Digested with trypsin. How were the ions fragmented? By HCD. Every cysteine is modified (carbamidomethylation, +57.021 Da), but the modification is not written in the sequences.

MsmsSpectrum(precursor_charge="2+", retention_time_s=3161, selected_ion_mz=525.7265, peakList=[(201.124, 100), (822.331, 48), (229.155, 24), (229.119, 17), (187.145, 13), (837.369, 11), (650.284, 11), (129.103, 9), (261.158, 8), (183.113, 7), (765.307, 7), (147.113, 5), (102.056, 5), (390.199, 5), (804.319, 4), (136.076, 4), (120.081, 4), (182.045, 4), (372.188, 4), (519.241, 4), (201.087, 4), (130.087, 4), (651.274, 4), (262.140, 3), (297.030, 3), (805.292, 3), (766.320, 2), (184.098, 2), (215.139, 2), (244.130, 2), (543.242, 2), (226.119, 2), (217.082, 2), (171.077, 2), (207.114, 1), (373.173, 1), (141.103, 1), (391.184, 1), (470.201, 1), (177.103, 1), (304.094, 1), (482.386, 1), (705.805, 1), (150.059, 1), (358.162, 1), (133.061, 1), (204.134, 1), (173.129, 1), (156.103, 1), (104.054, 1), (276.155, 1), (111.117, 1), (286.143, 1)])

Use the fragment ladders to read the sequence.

With a charge of 2+, the precursor at m/z 525.7265 amounts to 1049.438 Da as a neutral molecule.

y series, C-terminal end first, starting from the mass of water plus a proton (19.018):
y1 147.113: +128.095 = K
y2 261.158: +114.045 = N
y3 390.199: +129.041 = E
y4 519.241: +129.042 = E
y5 650.284: +131.043 = M
y6 765.307: +115.023 = perhaps D
y7 822.331: +57.024 = G
Delta (MH+ - last y): 228.11 = perhaps D + L/I, or E + V (order unknown)

b ladder, read from the N-terminal end, beginning with a proton (1.007):
b2 229.119: +228.112 = perhaps D + L/I, or E + V, or M + P (order unknown)
b3 286.143: +57.024 = G

Together the steps give [228.112 Da]G[115.023 Da]MEENK, with each open stretch written as its mass.

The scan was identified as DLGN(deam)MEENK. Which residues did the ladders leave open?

228.112: DL, 228.111 by calculation
115.023: N(deam), 115.027 by calculation
Peptide mass: 1049.434 Da (calculated).

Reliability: 0.99
Fragment ions:
imm E 102.06
imm M 104.05
y1-H2O 129.10
y1-NH3 130.09
y1 147.11
a2 201.12
b2 229.12
y2-NH3 244.13
y2 261.16
b3 286.14
y3-H2O 372.19
y3-NH3 373.17
y3 390.20
y4 519.24
y5 650.28
y6 765.31
y7-H2O 804.32
y7 822.33